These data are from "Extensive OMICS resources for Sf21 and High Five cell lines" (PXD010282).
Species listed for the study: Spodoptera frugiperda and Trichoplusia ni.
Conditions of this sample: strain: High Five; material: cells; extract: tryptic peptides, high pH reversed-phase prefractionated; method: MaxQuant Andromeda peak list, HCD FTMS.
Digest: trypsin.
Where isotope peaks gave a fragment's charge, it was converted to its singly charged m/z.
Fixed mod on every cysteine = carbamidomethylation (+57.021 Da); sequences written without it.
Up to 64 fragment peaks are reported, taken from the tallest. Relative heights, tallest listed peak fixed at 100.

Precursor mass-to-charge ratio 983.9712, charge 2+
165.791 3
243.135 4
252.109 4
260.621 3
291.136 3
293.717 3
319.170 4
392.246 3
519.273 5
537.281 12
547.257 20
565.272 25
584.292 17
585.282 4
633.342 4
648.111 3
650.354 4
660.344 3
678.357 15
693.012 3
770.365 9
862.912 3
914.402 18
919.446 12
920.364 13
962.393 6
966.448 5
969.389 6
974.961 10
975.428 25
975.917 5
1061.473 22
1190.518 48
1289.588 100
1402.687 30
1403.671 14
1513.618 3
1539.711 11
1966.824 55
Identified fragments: 243.135 b2; 252.109 internal NH; 319.170 y3; 537.281 a5; 547.257 b5-H2O; 565.272 b5; 584.292 y5; 660.344 b6-H2O; 678.357 b6; 770.365 y13²⁺; 862.912 y15²⁺; 914.402 y8; 919.446 y16²⁺; 974.961 precursor-H2O²⁺; 1061.473 y9; 1190.518 y10; 1289.588 y11; 1402.687 y12; 1539.711 y13
Rank 1: ELANHIVEFSQDQHGSR (0.99)
Calculated monoisotopic mass: 1965.9293 Da
Error: -0.7 ppm
Share of listed intensity explained: 68%
Cleavages seen: 10 of 16